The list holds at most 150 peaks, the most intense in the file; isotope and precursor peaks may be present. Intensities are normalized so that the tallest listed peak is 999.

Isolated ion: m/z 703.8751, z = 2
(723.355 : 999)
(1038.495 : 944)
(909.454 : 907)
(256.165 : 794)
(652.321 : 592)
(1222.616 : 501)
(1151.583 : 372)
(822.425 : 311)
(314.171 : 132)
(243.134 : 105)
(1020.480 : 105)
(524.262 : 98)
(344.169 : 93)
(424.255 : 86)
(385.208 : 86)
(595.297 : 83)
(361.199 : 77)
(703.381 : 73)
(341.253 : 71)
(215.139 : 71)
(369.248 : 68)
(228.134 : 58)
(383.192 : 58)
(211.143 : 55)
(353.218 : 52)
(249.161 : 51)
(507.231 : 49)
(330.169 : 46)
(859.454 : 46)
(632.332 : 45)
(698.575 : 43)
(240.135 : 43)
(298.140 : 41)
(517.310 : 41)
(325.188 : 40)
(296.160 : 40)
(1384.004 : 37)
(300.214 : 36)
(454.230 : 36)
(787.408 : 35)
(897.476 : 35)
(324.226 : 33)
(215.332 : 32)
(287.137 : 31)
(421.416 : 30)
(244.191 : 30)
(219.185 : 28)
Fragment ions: 723.355 y6, 1038.495 y9, 909.454 y8, 256.165 b3, 652.321 y5, 1222.616 y11, 1151.583 y10, 822.425 y7, 314.171 int(ALE), 243.134 int(LE), 1020.480 y9-H2O, 524.262 y3, 344.169 y2-NH3, 595.297 y4, 361.199 y2, 341.253 a4, 215.139 int(LE-CO), 369.248 b4, 228.134 int(VAG), 507.231 y3-NH3, 296.160 int(ALE-H2O)
Proposed peptide: AIALESVAGAYWR 0.99
Calculated mass: 1405.7354 Da
Precursor mass error: +0.2 ppm
From protein: Threonine--tRNA ligase (thrS, A0ABT6EWX2)
Protein positions: 154-166

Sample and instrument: Organisms in this study: Synechococcus sp. and Picosynechococcus sp. PCC 7002. APEX2 proximity labelling was used to map the thylakoid lumen proteome of the cyanobacterium Synechococcus sp. PCC 7002. Biotinylated proteins from cells expressing lumen-targeted PsbU-APEX2 were compared with those from cells expressing cytoplasmic GFP-APEX2 (two independent samples each) by label-free proteomics. Cleavage enzyme: trypsin. Tandem mass spectra were obtained on Q Exactive HF-X. Multiply charged fragments may be listed at their singly charged m/z, since the data were charge-deconvoluted.